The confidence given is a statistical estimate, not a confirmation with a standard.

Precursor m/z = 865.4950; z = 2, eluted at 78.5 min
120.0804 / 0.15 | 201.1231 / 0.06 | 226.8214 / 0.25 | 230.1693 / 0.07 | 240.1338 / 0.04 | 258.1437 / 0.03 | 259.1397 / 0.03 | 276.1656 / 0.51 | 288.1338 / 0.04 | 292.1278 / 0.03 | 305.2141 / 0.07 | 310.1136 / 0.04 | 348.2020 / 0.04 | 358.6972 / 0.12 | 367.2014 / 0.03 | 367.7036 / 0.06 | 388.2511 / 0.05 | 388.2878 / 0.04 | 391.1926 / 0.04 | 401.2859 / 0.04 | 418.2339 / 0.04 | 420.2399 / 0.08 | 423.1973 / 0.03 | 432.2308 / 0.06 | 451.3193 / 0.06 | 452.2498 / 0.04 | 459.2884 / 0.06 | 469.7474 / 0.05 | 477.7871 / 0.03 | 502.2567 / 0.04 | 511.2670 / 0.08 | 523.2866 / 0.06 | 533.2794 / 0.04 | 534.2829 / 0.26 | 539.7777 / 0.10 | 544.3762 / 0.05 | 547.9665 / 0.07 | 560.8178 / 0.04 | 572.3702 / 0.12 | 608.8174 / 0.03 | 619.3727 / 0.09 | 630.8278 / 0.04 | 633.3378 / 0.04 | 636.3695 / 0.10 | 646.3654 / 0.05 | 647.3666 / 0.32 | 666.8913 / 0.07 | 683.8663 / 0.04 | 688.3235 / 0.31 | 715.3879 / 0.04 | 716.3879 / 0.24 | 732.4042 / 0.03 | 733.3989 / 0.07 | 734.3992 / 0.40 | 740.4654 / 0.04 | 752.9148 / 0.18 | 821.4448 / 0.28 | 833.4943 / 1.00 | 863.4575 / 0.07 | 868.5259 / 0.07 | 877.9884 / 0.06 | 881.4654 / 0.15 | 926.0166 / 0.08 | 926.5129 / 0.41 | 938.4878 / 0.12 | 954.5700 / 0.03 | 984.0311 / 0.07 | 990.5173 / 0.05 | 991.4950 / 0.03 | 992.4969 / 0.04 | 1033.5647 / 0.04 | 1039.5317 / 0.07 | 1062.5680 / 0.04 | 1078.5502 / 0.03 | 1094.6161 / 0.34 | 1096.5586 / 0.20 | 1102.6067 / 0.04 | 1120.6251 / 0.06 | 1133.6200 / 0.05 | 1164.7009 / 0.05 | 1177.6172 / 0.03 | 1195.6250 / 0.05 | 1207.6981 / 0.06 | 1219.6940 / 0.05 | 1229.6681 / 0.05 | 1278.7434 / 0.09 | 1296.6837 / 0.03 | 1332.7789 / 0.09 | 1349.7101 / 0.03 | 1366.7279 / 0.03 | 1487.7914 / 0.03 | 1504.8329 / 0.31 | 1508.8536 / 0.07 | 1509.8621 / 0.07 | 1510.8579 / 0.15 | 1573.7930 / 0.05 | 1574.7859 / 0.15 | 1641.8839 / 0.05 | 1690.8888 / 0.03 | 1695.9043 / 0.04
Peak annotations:
- intact tag, 305.2141
- y3, 401.2859
- b1, 452.2498
- b2-64, 459.2884
- b2, 523.2866
- b3-64, 572.3702
- b3, 636.3695
- y6, 740.4654
- precursor-64^2+, 833.4943
- y7, 868.5259
- b6, 990.5173
- y9, 1094.6161
- y10, 1207.6981
- y11, 1278.7434
ID: [+304.2071]-M[+15.9949]AIPEQPLEILR, probability 0.90
Modifications: a TMTpro tag on the N-terminus and oxidation on M1
Molecular formula: C71[13C]7H133N17[15N]2O22S
Cleavages seen: 6 of 11
Observed mass: 1728.975 Da
Residues whose order the peaks leave open: P4-E5, P7-E9, I10-R12
Apparently also in the isolation window: [+304.2071]-DNISFGTGVTVVDPLHGDIVK[+304.2071]PAEDTR [z=4] - y2 276.1656, y3 391.1926, b2 534.2829, b3 647.3666, y6 688.3235, b4 734.3992, b5 881.4654, b6 938.4878, b7 1039.5317, b8 1096.5586, y7 1120.6251, b9 1195.6250, y8 1219.6940, y9 1332.7789, y11 1504.8329, y12 1641.8839

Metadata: Digestion was done with trypsin. Which instrument? Orbitrap Fusion Lumos.